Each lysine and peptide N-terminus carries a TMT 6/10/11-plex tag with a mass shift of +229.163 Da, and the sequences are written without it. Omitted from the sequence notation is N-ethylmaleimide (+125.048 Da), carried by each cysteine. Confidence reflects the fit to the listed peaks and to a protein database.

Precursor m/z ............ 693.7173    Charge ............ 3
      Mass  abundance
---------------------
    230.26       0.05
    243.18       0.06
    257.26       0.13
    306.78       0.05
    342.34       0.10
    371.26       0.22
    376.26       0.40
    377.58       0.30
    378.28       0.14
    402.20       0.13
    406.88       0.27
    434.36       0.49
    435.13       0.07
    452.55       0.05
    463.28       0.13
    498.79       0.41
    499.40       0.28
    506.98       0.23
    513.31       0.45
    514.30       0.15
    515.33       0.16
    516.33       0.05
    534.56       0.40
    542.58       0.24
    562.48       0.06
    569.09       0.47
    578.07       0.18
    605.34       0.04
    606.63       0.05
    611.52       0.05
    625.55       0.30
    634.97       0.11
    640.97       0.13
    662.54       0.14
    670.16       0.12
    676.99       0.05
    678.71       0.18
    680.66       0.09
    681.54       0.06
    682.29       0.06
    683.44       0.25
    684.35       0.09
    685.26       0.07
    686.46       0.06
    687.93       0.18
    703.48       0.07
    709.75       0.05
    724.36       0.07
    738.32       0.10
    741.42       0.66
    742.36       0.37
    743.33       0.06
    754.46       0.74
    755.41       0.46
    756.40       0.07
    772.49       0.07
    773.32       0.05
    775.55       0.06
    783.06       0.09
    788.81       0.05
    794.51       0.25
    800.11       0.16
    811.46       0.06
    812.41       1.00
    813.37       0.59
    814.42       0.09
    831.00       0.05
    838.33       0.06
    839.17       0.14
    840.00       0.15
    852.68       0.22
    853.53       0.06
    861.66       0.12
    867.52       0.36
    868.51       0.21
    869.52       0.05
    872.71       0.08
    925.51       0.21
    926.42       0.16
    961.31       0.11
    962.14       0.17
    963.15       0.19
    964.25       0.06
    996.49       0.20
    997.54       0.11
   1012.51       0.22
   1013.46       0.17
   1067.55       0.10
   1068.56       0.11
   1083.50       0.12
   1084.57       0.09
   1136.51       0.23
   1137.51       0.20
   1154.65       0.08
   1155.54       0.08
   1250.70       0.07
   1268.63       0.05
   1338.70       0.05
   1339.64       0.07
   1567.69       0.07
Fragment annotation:
mz,ion
257.26,y2^2
342.34,b5^2
371.26,y3^2
376.26,y1
402.20,b2
406.88,y4^2
434.36,b7^2
463.28,y5^2
498.79,b8^2
506.98,y6^2
513.31,y2
514.30,y2 isotope
515.33,b3
516.33,b3 isotope
534.56,b9^2
542.58,y7^2
569.09,b10-18^2
578.07,b10^2
625.55,b11-18^2
670.16,b12^2
683.44,b5
684.35,b5 isotope
687.93,precursor-18^3
724.36,y3-17
741.42,y3
742.36,y3 isotope
754.46,b6
755.41,b6 isotope
783.06,y12^2
794.51,y4-18
812.41,y4
813.37,y4 isotope
852.68,b14^2
867.52,b7
868.51,b7 isotope
925.51,y5
996.49,b8
997.54,b8 isotope
1012.51,y6
1013.46,y6 isotope
1067.55,b9
1083.50,y7
1084.57,y7 isotope
1154.65,b10
1338.70,b12
Peptide candidates:
#1 GDLPAALEASIACHK: 0.99
Molecular formula: C86[13C]8H153N21[15N]2O27S; Precursor error: +3.1 ppm; Organism: Mus musculus; Precursor neutral mass: 2078.130 Da; Residues whose order the peaks leave open: G1-D2, P4-A5

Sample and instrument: Sample organism: Mus musculus. Enzymatic digestion was performed using trypsin. The instrument in this experiment was LTQ Orbitrap Velos; ions were fragmented by CID. Low-resolution MS/MS; allow 0.5 m/z on fragment masses.